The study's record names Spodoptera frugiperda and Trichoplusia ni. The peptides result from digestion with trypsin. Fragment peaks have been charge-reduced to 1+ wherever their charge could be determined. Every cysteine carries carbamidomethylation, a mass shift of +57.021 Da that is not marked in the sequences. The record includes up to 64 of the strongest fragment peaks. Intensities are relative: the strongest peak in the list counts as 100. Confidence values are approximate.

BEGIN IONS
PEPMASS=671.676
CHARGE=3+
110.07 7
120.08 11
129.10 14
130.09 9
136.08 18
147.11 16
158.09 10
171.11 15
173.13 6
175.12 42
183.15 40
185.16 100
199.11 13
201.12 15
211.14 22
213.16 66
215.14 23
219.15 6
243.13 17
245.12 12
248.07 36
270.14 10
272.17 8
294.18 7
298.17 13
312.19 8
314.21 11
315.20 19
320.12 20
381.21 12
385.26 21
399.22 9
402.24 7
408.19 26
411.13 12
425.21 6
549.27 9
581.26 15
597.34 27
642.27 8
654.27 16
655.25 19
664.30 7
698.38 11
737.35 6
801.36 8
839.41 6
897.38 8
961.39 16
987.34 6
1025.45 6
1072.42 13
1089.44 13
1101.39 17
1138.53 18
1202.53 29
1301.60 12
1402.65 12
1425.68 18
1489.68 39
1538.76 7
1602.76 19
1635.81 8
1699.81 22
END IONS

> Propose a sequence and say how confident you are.
LVTPLSTVLQCHDM(ox)SPAK, probability 99%

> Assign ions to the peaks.
y1 147.11
y3 315.20
y4 402.24
y5 549.27
y6 664.30
y7 801.36
y8 961.39
y9 1089.44
y10 1202.53
y11 1301.60
y12 1402.65
y13 1489.68
y14 1602.76
y15 1699.81
b2 213.16
b3 314.21
y1-18 129.10
y1-17 130.09
y2-17 201.12
y3-17 298.17
y7-64 737.35
y8-64 897.38
y9-64 1025.45
y9-17 1072.42
y10-64 1138.53
y13-64 1425.68
y14-64 1538.76
y15-64 1635.81
a2 185.16
int(TP-28) 171.11
int(PL-28) 183.15
int(TP) 199.11
int(PL) 211.14
int(TPL-18) 294.18
int(TPL) 312.19
int(TPLS) 399.22
Imm-H 110.07

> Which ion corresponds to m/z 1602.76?
m/z 1602.76 represents y14, namely the last 14 residues (LSTVLQCHDMSPAK), charge 1+.

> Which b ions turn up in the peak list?
b2 and b3.

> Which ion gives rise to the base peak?
m/z: 185.16 | Ion: a2 | Description: the first 2 residues (LV), charge 1+, minus CO